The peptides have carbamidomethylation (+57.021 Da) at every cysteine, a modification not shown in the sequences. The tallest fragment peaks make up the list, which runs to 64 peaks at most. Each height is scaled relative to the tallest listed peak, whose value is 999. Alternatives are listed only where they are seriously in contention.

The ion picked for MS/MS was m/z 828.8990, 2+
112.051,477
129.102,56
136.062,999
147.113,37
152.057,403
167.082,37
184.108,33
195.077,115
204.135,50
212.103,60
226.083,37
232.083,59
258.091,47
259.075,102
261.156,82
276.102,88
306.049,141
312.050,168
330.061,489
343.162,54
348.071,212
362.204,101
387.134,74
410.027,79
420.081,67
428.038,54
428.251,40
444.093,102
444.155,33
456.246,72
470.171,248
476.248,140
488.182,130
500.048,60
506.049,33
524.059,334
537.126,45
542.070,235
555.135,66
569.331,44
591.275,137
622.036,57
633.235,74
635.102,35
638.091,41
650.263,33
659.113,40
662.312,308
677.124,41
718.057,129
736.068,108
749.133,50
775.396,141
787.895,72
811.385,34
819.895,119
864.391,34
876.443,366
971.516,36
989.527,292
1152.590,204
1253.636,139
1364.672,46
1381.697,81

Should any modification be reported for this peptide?
Yes, the following: oxidation on M2.

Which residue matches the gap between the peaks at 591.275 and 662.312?
Taking the difference yields 71.037, in agreement with alanine (A), residue mass 71.037.

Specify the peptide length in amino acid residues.
15 amino acid residues.

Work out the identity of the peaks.
y1 +K: 147.113
y2 +G: 204.135
y3 +G: 261.156
y4 +T: 362.204
y5 +N: 476.248
y6 +D: 591.275
y7 +A: 662.312
y8 +I: 775.396
y9 +T: 876.443
y10 +L: 989.527
y11 +Y: 1152.590
y12 +T: 1253.636
y13 +Q: 1381.697
b2 +QM(ox): 276.102
y1-H2O: 129.102
y10-H2O: 971.516
y13-NH3: 1364.672
b2-CH4SO: 212.103
b2-H2O: 258.091
b2-NH3: 259.075
b3-NH3: 387.134
b4-NH3: 488.182
b5-H2O: 650.263
b7-H2O: 864.391
precursor-H2O^2+: 819.895

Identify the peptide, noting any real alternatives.
QM(ox)QTYLTIADNTGGK
Estimated confidence: 0.99
Other possibilities: none found